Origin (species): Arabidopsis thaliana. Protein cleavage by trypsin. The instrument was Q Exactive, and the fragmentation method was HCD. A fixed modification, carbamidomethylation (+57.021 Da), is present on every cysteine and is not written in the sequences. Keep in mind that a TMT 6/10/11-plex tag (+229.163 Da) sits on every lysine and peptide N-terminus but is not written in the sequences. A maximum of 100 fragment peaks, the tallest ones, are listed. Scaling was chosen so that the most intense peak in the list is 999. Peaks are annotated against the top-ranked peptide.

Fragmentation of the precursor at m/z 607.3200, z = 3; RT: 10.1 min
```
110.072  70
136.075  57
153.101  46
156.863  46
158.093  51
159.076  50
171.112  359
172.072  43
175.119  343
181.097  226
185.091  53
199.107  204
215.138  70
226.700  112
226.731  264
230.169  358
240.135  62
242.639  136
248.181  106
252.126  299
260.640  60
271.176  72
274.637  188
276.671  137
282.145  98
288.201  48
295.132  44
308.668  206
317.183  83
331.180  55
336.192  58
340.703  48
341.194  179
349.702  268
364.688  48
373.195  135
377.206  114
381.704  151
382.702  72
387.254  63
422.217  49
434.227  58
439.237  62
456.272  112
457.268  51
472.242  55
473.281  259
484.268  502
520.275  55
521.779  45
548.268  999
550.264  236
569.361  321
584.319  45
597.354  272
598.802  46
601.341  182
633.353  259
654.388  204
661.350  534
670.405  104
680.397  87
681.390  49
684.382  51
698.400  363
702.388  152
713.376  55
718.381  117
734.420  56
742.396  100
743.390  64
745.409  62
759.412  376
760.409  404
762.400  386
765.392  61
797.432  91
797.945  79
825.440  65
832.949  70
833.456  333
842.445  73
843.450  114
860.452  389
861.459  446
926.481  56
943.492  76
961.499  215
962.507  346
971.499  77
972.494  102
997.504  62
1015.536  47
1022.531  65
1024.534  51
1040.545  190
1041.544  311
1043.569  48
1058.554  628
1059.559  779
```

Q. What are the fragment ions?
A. 175.119 [y1], 288.201 [y2], 473.281 [y4], 601.341 [y5], 702.388 [y6], 759.412 [y7], 860.452 [y8], 961.499 [y9], 1058.554 [y10], 377.206 [b1], 434.227 [b2], 548.268 [b3], 661.350 [b4], 762.400 [b5], 158.093 [y1-17], 271.176 [y2-17], 584.319 [y5-17], 684.382 [y6-18], 422.217 [y8-17^2], 1040.545 [y10-18], 713.376 [y14-18^2], 484.268 [b3-64], 597.354 [b4-64], 698.400 [b5-64], 520.275 [a3], 633.353 [a4], 230.169 [cleaved tag], 1059.559 [y10 iso1]

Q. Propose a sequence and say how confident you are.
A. M[Oxidation]GNITPTTGTQGQIR
Probability correct: 0.99

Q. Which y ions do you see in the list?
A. y1, y2, y4, y5, y6, y7, y8, y9 and y10.

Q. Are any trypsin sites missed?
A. The peptide contains none.

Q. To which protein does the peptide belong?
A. Peroxidase 33 (PER33, P24101), residues 315 to 329 (shared; other genes: 5).